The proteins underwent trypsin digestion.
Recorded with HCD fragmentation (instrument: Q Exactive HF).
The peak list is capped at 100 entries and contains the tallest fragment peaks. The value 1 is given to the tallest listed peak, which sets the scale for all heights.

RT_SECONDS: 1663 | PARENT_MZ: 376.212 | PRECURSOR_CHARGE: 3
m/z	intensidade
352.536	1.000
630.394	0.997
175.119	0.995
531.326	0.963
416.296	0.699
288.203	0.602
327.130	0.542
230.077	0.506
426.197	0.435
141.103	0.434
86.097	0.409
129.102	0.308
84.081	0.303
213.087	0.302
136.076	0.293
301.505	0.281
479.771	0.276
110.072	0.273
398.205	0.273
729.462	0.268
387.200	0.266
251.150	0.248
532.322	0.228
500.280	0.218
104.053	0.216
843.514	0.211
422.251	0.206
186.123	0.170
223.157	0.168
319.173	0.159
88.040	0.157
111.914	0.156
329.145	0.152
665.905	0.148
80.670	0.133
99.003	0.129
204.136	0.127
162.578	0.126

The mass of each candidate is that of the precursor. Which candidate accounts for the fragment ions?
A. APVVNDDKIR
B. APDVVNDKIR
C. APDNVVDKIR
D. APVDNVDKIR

It's C: APDNVVDKIR.

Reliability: firm
What each peak is: 84.081 is Imm-K-NH3, 86.097 is Imm-L/I, 88.040 is Imm-D, 141.103 is a2, 175.119 is y1, 213.087 is internal PD, 230.077 is internal DN, 288.203 is y2, 327.130 is internal PDN, 329.145 is internal DNV, 352.536 is y9+++, 416.296 is y3, 422.251 is y7++, 426.197 is internal PDNV, 479.771 is y8++, 531.326 is y4, 630.394 is y5, 729.462 is y6, 843.514 is y7